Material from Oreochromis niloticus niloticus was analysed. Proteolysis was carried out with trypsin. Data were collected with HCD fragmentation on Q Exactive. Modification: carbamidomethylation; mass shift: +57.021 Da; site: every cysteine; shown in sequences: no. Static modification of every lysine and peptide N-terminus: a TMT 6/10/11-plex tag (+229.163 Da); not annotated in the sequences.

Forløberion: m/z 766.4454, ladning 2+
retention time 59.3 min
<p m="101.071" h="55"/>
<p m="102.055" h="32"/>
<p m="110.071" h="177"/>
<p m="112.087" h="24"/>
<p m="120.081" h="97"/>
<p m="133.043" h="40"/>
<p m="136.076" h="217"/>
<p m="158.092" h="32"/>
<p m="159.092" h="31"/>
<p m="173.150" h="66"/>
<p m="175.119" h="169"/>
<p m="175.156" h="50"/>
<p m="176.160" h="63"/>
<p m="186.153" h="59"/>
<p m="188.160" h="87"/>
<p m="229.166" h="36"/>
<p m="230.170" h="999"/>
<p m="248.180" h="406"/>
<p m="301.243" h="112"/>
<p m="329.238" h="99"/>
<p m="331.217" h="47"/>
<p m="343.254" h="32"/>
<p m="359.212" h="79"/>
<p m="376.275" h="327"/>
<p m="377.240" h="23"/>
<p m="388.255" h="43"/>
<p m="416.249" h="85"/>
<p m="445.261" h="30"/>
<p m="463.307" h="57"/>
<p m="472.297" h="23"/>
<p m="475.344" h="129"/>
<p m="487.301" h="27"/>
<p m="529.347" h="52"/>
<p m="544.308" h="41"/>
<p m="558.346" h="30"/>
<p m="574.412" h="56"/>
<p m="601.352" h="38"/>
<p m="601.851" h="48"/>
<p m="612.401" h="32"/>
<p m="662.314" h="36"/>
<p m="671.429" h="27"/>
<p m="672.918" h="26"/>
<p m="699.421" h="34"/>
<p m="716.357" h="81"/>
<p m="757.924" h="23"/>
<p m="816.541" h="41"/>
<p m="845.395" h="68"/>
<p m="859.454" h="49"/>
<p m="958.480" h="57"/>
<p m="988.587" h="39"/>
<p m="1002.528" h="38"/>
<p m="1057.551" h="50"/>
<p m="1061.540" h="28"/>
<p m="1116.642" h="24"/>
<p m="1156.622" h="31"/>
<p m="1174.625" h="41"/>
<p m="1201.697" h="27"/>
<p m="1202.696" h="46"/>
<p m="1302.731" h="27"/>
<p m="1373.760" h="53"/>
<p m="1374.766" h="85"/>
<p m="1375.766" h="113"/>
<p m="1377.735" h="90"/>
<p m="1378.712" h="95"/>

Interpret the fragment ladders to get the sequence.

The precursor is at m/z 766.4454, its charge is 2+, and its neutral mass is 1530.876 Da.

y ions: C-terminus first, starting mass water plus a proton (19.018):
y1 376.275: +357.257 = K(+229.16)
y2 475.344: +99.069 = V
y3 574.412: +99.068 = V
y5 816.541: +242.129 = a gap, perhaps E + L/I
y7 988.587: +172.046 = a gap, perhaps D + G
y8 1116.642: +128.055 = Q
The last y ion falls 415.24 short of MH+, which corresponds to W with the terminal +229.16

Beginning at a proton (1.007), read the b ions from the N-terminus:
b1 416.249: +415.242 = W with the terminal +229.16
b2 544.308: +128.059 = Q
b4 716.357: +172.049 = a gap, perhaps D + G
b5 845.395: +129.038 = E
b6 958.480: +113.085 = L/I
b7 1057.551: +99.071 = V
b8 1156.622: +99.071 = V
Final b -> MH+ less water: 357.25 = K(+229.16)

Partial sequence: WQ(172.049 Da)ELVVK. L = Leu or Ile.

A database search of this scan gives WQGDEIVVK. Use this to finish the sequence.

172.049 = GD (calculated 172.048)
Total: 1530.881 Da calculated, 1530.876 Da from the precursor.

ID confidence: almost certain
Assigned peaks:
y1 +K: 376.275
y2 +V: 475.344
y3 +V: 574.412
y5 +EI: 816.541
y7 +GD: 988.587
y8 +Q: 1116.642
b1 +W: 416.249
b2 +Q: 544.308
b4 +GD: 716.357
b5 +E: 845.395
b6 +I: 958.480
b7 +V: 1057.551
b8 +V: 1156.622
a1: 388.255
Imm-Q: 101.071
Imm-E: 102.055
Imm-W: 159.092
cleaved tag: 230.170